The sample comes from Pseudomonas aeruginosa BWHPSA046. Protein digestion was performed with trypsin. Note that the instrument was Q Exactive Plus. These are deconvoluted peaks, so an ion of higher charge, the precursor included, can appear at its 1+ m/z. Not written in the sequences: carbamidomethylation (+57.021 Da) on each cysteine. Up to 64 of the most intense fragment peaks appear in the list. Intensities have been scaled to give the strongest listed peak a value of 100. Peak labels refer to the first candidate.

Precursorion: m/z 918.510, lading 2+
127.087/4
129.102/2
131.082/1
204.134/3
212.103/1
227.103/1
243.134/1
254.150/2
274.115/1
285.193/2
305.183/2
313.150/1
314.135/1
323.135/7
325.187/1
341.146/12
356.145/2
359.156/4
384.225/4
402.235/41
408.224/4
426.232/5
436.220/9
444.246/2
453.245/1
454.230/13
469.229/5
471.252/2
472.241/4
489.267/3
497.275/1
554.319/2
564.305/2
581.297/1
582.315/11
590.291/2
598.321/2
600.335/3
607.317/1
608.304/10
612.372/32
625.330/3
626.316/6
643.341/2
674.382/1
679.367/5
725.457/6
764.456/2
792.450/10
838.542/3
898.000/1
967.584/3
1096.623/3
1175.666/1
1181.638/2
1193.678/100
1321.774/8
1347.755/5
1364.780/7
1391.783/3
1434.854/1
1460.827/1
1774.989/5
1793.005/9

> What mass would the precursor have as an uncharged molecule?
The m/z less the proton mass (1.00728), all multiplied by 2, is 1835.005 Da.

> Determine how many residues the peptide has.
It contains 17 residues.

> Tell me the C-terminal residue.
That is lysine (K).

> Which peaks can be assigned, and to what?
y2 +GK (204.134) | y3 +T (305.183) | y4 +P (402.235) | y6 +PI (612.372) | y7 +L (725.457) | y8 +L (838.542) | y9 +E (967.584) | y10 +E (1096.623) | y11 +P (1193.678) | y12 +K[Carbamyl] (1364.780) | b4 (359.156) | b5 +L (472.241) | b6 +K[Carbamyl] (643.341) | y1-H2O (129.102) | y4-H2O (384.225) | y11-H2O (1175.666) | y12-NH3 (1347.755) | y12-NH3(2+) (674.382) | y13-NH3 (1460.827) | b4-H2O (341.146) | b5-H2O (454.230) | b6-H2O (625.330) | b6-NH3 (626.316) | a5 (444.246) | int. PE (227.103) | int. EL (243.134) | int. LK[Carbamyl] (285.193) | int. PEE (356.145) | int. PEEL (469.229) | int. PEELL (582.315) | int. PEELLP (679.367)

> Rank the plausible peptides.
EAGTLK[Carbamyl]PEELLPIPTGK (0.90)

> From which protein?
2-oxoglutarate carboxylase large subunit (cfiA, A0A072ZGL4), residues 448 to 464; number of other genes with the same peptide: 3.

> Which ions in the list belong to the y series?
y2, y3, y4, y6, y7, y8, y9, y10, y11 and y12.

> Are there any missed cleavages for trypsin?
None present.